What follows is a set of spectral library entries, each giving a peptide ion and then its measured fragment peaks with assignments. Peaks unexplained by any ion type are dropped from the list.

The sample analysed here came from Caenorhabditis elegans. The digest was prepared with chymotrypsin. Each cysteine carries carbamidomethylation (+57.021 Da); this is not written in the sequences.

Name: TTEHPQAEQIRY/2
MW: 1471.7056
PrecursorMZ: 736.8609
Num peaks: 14
182.081 4 y1
185.092 7 b2-H2O
297.156 8 internal PQA
371.193 19 internal EQI
441.210 11 a4
469.205 9 b4
562.287 6 y9-H2O²⁺
571.292 7 y9²⁺
579.326 6 y4
779.407 6 y6
907.464 7 y7
987.495 5 y8-NH3
1004.518 100 y8
1141.575 7 y9
Chance of being right: 99%

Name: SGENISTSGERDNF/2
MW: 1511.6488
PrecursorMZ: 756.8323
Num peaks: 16
145.061 11 b2
187.071 11 internal GE
226.083 12 internal EN-H2O
244.094 19 internal EN
274.104 18 b3
371.119 7 b4-NH3
388.148 18 b4
501.232 9 b5
551.262 6 y4
737.324 10 y6
824.356 19 y7
925.404 28 y8
994.430 9 y9-H2O
995.410 9 y9-NH3
1012.437 100 y9
1125.516 11 y10
Chance of being right: 99%

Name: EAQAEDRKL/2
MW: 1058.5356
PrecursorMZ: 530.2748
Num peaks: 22
102.055 6 a1
173.092 29 a2
183.076 30 b2-H2O
200.103 16 internal AQ
260.197 5 y2
311.135 41 b3-H2O
329.146 9 b3
400.229 10 internal DRK
416.298 28 y3
430.236 4 y7²⁺
465.756 11 y8²⁺
472.213 5 internal AEDR
642.358 6 y5-H2O
660.369 52 y5
713.396 4 y6-H2O
714.378 6 y6-NH3
731.406 100 y6
841.453 37 y7-H2O
842.439 22 y7-NH3
859.463 26 y7
928.453 6 b8
930.502 6 y8
Chance of being right: 99%